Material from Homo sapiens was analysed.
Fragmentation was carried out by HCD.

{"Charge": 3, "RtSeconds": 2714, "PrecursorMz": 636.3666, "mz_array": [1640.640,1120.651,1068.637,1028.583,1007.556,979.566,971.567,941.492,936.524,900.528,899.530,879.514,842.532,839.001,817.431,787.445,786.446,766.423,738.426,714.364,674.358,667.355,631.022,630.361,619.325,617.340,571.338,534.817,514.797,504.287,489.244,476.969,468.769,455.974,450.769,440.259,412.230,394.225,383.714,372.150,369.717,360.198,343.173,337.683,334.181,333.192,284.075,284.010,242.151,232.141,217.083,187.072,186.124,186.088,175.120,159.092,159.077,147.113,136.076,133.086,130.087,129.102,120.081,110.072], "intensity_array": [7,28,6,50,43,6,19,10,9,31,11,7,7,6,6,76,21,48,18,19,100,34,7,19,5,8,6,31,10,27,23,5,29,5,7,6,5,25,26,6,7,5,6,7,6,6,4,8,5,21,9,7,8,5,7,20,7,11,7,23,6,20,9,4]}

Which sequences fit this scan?
1) EGRPVQVIGALIGKQEGR 98%

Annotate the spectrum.
mz,ion
674.358,y(6)
787.445,y(7)
1028.583,y(10)
766.423,b(7)
667.355,b(6)
900.528,y(8)
468.769,b(9)^2
1120.651,b(11)
504.287,b(10)^2
383.714,b(7)^2
394.225,y(7)^2
489.244,y(4)
232.141,y(2)
630.361,parent-H2O^3
971.567,y(9)
738.426,a(7)
514.797,y(10)^2
936.524,b(9)
186.124,internal GK
617.340,y(5)
450.769,y(8)^2
175.120,y(1)
879.514,b(8)
159.077,a(2)
337.683,y(6)^2
187.072,b(2)
343.173,b(3)
334.181,b(6)^2
440.259,b(8)^2
571.338,y(11)^2
242.151,internal IGA

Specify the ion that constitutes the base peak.
m/z 674.358, ion y(6), the last 6 residues (GKQEGR), charge 1+.

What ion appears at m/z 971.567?
The peak at m/z 971.567 is the ion y(9), which here means the last 9 residues (ALIGKQEGR), charge 1+.